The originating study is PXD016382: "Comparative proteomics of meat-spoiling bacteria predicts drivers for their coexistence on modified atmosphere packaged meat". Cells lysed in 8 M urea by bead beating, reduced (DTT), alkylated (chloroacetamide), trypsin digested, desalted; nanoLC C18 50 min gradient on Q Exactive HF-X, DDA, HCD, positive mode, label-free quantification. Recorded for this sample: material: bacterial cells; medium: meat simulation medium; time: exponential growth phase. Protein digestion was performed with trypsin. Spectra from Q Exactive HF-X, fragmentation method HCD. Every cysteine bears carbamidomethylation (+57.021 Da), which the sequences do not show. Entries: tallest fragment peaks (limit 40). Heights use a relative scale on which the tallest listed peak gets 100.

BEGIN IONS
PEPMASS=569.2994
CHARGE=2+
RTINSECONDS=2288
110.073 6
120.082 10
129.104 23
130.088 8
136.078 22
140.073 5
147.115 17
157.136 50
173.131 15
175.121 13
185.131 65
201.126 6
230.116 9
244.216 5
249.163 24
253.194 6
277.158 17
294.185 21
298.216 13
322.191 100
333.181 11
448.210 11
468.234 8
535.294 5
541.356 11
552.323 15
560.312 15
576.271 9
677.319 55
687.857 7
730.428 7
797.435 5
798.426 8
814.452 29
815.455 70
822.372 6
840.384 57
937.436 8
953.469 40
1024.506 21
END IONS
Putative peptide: LALYTQDADK, 99%
Chemical formula: C50H80N12O18
Precursor mass error: +11.3 ppm
Share of listed intensity explained: 56%
Protein's organism: Carnobacterium maltaromaticum
Fragment matches:
y1	147.115
y3	333.181
y4	448.210
y5	576.271
y6	677.319
y7	840.384
y8	953.469
y9	1024.506
b2	185.131
b3	298.216
y1-H2O	129.104
y1-NH3	130.088
y7-H2O	822.372
y8-H2O²⁺	468.234
a2	157.136
int. TQ	230.116
int. LY-CO	249.163
int. LY	277.158
Imm-Y	136.078